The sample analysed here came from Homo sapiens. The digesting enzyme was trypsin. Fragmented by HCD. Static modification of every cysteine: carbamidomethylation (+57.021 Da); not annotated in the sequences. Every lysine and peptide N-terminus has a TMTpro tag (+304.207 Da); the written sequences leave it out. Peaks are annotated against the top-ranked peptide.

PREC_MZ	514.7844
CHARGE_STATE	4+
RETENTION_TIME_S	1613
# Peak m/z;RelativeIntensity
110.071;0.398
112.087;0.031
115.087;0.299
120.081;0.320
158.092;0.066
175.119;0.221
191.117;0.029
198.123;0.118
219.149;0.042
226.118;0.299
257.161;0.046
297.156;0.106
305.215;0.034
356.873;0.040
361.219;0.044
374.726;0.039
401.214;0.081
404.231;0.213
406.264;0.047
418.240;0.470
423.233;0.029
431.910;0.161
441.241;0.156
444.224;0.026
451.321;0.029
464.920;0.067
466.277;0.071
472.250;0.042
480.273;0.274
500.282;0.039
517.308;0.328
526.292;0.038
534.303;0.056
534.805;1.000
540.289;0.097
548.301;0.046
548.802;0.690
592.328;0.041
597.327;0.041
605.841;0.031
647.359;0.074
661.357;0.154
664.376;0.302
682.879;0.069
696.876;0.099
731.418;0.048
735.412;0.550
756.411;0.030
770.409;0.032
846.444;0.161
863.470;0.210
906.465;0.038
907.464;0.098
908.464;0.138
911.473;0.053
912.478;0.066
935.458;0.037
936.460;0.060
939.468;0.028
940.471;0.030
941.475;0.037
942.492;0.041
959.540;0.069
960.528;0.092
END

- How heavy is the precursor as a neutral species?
  2055.108 Da [(m/z − 1.00728) × 4].

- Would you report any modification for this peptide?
  Modifications to report: none.

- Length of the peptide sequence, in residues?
  15 residues in total.

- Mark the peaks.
  548.802 is b6^2; 735.412 is y7; 418.240 is y4; 110.071 is H immonium; 517.308 is y5; 120.081 is F immonium; 664.376 is y6; 226.118 is internal PQ; 480.273 is b5^2; 175.119 is y1; 863.470 is y8; 846.444 is y8-17; 441.241 is b8^3; 661.357 is b8^2; 198.123 is internal PQ-28; 297.156 is internal PQA; 696.876 is b9^2; 540.289 is b6-17^2; 960.528 is y9; 401.214 is y4-17; 959.540 is b5; 464.920 is b9^3; 158.092 is y1-17; 731.418 is b3-17; 406.264 is b1; 257.161 is y2-17; 361.219 is y3; 472.250 is y9-17^2; 597.327 is b7^2; 374.726 is b3^2; 500.282 is y5-17; 305.215 is whole tag; 770.409 is b10^2; 112.087 is R-17 immonium; 423.233 is y8-18^2; 444.224 is internal PQAF

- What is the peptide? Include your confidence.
  TWRPNHPQAFVGSVR [99%]

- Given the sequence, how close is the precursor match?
  A theoretical m/z of 514.7845 puts the error at -0.1 ppm.

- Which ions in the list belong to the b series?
  b1, b3, b5, b6, b7, b8, b9 and b10.